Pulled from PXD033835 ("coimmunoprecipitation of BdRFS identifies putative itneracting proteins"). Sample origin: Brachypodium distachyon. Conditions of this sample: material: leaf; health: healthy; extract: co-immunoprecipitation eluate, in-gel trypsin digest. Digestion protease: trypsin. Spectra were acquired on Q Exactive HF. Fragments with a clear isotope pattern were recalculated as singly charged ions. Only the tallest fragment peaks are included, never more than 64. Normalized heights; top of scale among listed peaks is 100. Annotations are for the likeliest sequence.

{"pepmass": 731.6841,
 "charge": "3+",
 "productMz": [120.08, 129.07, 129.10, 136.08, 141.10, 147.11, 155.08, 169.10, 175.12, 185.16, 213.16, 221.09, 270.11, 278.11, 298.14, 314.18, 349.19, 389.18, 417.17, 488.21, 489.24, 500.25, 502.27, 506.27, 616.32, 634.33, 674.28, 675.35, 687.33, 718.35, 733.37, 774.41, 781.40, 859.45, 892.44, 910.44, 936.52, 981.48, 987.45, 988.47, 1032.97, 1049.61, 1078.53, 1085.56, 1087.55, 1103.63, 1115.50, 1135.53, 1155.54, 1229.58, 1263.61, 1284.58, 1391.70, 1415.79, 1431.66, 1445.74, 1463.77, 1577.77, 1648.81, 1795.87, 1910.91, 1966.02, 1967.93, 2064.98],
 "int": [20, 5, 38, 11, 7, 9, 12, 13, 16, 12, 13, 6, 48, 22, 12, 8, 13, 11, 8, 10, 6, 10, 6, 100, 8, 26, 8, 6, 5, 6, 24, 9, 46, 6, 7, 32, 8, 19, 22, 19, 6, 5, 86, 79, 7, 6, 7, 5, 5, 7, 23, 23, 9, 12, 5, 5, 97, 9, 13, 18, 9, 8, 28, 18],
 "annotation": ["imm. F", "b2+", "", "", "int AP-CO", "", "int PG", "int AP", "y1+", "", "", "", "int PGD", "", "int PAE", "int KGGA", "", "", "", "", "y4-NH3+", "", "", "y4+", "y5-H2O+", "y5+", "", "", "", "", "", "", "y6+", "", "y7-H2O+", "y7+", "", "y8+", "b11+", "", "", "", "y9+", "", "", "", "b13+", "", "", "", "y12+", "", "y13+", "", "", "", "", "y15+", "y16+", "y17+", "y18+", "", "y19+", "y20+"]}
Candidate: GAPGDFAGEKGGAPAEFQPSFR
Reliability: high, 98%
Lower-ranked matches: none
Elemental formula: C98H141N27O31
Calculated monoisotopic mass: 2192.0287 Da
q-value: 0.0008